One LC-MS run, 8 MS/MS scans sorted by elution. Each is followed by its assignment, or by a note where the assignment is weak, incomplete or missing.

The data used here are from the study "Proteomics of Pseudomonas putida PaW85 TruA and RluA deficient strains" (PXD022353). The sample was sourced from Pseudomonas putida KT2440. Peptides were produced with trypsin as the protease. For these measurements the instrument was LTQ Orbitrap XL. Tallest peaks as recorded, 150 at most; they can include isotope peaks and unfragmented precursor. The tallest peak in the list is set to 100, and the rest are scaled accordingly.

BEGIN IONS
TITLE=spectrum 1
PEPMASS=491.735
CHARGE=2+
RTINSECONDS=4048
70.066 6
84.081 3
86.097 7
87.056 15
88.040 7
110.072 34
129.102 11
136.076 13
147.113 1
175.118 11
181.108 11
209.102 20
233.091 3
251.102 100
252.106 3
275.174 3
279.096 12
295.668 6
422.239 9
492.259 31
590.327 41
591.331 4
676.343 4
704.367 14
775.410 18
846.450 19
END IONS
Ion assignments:
70.07	imm P
84.08	imm K-NH3
87.06	imm N
88.04	a1
129.10	y1-H2O
136.08	imm Y
147.11	y1
251.10	a2
252.11	a2 isotope
275.17	y2
279.10	b2
295.67	y5 2+
422.24	y3
590.33	y5
591.33	y5 isotope
704.37	y6
Leading candidate: DYNPAFQK
Probability: 0.99
Not ruled out: n/a
Mods: none; Share of listed intensity explained: 61%; Backbone bonds with an ion: 5 of 7

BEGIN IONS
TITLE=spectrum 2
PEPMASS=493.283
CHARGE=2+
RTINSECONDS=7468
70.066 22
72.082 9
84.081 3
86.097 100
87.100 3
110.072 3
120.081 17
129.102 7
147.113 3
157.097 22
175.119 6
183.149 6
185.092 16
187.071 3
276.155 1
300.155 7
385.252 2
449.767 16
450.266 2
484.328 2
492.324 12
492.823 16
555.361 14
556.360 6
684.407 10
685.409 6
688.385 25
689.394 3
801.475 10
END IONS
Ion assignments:
70.07	imm P
84.08	imm K-NH3
86.10	imm L/I
87.10	imm L/I isotope
129.10	y1-H2O
147.11	y1
157.10	a2
185.09	b2
187.07	GE internal
276.16	y2
300.16	IGE internal
449.77	y8 2+
450.27	y8 2+ isotope
688.39	y6
689.39	y6 isotope
801.48	y7
Leading candidate: SPIGELIEK
Probability: 0.70
Not ruled out: SPIGELLEK (0.30)

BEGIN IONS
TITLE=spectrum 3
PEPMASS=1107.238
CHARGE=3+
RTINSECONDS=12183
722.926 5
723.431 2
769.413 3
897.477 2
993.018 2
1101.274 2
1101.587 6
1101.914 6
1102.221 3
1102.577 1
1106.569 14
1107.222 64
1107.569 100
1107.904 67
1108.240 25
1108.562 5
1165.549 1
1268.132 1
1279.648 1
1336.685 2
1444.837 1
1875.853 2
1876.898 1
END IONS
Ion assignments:
722.93	y13 2+
723.43	y13 2+ isotope
769.41	b7
897.48	b8
1336.69	b13
1444.84	y13
1875.85	b17
Leading candidate: RVVEGLDQPGAVDYSC[+57.0215]EPKLDGLAVSLLYR
Probability: 0.60
Not ruled out: n/a

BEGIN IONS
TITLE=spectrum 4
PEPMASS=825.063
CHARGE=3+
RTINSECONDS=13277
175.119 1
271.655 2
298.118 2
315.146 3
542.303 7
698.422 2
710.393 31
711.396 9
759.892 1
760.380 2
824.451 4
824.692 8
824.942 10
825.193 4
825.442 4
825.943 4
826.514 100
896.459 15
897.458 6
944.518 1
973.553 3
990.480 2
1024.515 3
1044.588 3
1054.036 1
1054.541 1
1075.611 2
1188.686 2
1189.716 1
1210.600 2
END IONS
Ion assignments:
175.12	y1
271.66	y5 2+
315.15	WQ internal
542.30	y5
710.39	y7
711.40	y7 isotope
896.46	y9
897.46	y9 isotope
1024.52	y10
1210.60	y11
Leading candidate: LGMTFDIGNWQWQGEPAPQAAR
Probability: 0.90
Not ruled out: n/a
Mods: none; Share of listed intensity explained: 33%; Backbone bonds with an ion: 6 of 21

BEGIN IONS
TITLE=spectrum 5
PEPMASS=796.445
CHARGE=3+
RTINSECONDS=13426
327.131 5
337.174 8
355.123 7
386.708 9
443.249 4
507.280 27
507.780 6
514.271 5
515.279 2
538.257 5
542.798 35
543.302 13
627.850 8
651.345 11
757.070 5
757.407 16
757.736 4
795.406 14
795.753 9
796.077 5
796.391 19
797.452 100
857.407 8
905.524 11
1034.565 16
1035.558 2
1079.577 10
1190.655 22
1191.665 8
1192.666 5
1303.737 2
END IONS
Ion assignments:
337.17	b6 2+
386.71	b7 2+
443.25	b8 2+
507.28	b9 2+
507.78	b9 2+ isotope
542.80	b10 2+
543.30	b10 2+ isotope
627.85	b12 2+
905.52	y8
1034.57	y9
1190.66	y11
1191.67	y11 isotope
1192.67	y11 2nd isotope
1303.74	y12
Leading candidate: HLVDAHVLQALGVEGYLVNIAR
Probability: 0.90
Not ruled out: n/a
Mods: none; Share of listed intensity explained: 44%; Backbone bonds with an ion: 9 of 21

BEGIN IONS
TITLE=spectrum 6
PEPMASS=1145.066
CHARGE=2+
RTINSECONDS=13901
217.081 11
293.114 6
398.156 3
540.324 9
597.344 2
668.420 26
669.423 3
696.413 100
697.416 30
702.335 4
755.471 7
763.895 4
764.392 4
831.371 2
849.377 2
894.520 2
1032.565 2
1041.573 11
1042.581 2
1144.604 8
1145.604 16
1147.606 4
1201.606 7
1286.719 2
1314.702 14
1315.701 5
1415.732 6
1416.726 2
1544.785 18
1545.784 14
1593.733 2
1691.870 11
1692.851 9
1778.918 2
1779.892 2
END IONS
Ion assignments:
217.08	SE internal
293.11	y2-H2O
398.16	y3
540.32	b5
597.34	b6
668.42	a7
669.42	a7 isotope
696.41	b7
697.42	b7 isotope
763.90	b14-H2O 2+
764.39	b14-H2O 2+ isotope
894.52	b9
1041.57	b10
1042.58	b10 isotope
1201.61	b11
1314.70	b12
1315.70	b12 isotope
1415.73	b13
1416.73	b13 isotope
1544.79	b14
1545.78	b14 isotope
1593.73	y13
1691.87	b15
1778.92	b16
Leading candidate: RLQAAGVPTFC[+57.0215]LTEFSLSEY
Probability: 0.99
Not ruled out: n/a
Mods: carbamidomethylation on C11; Share of listed intensity explained: 84%; Backbone bonds with an ion: 12 of 19

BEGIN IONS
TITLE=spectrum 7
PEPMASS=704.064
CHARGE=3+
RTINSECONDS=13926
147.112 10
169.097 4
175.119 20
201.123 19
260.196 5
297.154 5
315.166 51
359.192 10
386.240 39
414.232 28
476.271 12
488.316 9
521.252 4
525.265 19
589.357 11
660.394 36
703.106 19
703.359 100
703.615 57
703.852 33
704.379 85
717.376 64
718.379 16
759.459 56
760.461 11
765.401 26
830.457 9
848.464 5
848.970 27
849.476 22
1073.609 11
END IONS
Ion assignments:
147.11	y1
201.12	b2
260.20	y2
297.15	b3-H2O
315.17	b3
386.24	a4
414.23	b4
476.27	y4
525.27	PGIQE internal
589.36	y5
660.39	y6
759.46	y7
760.46	y7 isotope
848.97	y16 2+
849.48	y16 2+ isotope
1073.61	y10
Leading candidate: LSNVPGIQEVNSIVALSEIK
Probability: 0.99
Not ruled out: n/a
Mods: none; Share of listed intensity explained: 44%; Backbone bonds with an ion: 10 of 19

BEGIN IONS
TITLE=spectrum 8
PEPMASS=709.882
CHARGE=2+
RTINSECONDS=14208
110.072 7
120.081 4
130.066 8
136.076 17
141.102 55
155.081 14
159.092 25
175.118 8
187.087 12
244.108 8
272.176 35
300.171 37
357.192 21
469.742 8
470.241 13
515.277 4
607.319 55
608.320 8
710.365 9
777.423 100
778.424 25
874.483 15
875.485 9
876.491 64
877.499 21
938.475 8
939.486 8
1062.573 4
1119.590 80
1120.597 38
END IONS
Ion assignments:
120.08	imm F
159.09	imm W
175.12	y1
244.11	WG internal
272.18	a2
300.17	b2
357.19	b3
607.32	y5
608.32	y5 isotope
777.42	y7
778.42	y7 isotope
876.49	y8
877.50	y8 isotope
1062.57	y9
1119.59	y10
1120.60	y10 isotope
Leading candidate: LWGWVGLPTFSR
Probability: 0.99
Not ruled out: n/a
Mods: none; Share of listed intensity explained: 74%; Backbone bonds with an ion: 6 of 11